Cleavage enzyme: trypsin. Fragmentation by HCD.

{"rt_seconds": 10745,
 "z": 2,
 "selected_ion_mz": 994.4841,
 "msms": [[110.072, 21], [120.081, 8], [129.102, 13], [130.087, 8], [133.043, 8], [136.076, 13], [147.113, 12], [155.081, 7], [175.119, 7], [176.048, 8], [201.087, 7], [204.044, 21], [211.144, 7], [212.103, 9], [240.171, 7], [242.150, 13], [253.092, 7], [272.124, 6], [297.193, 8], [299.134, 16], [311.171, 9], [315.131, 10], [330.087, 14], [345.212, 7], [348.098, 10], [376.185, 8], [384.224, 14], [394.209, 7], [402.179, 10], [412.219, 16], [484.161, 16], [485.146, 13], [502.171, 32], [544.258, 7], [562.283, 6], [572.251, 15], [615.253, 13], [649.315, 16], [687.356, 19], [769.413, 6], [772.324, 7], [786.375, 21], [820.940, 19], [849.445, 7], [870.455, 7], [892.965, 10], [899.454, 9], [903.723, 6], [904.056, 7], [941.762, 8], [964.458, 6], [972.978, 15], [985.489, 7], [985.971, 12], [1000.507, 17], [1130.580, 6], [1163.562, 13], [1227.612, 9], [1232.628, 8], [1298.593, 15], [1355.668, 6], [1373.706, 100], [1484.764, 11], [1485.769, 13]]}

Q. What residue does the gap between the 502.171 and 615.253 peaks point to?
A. They sit 113.082 apart, and that matches leucine or isoleucine (L/I) (residue mass 113.084).

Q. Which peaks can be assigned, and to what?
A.
  110.072 imm(H)
  129.102 y1-H2O+
  130.087 y1-NH3+
  133.043 imm(C(cam))
  136.076 imm(Y)
  147.113 y1+
  155.081 internal-GP
  176.048 a1+
  204.044 b1+
  211.144 internal-LP
  212.103 internal-GPG
  299.134 internal-SGPG
  330.087 b3-H2O+
  348.098 b3+
  376.185 y3+
  484.161 b5-H2O+
  502.171 b5+
  562.283 y5+
  615.253 b6+
  649.315 y6+
  687.356 y12++
  786.375 y7+
  820.940 y15++
  849.445 y16++
  892.965 y17++
  899.454 y8+
  985.971 parent-NH3++
  1000.507 y9+
  1163.562 y10+
  1373.706 y12+

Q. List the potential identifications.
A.
1. (carb)-C(cam)SGPGLPLYTLHSSVNDK: very high, 99%

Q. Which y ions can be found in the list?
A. y1, y3, y5, y6, y7, y8, y9, y10, y12, y15, y16 and y17.

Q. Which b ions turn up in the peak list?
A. b1, b3, b5 and b6.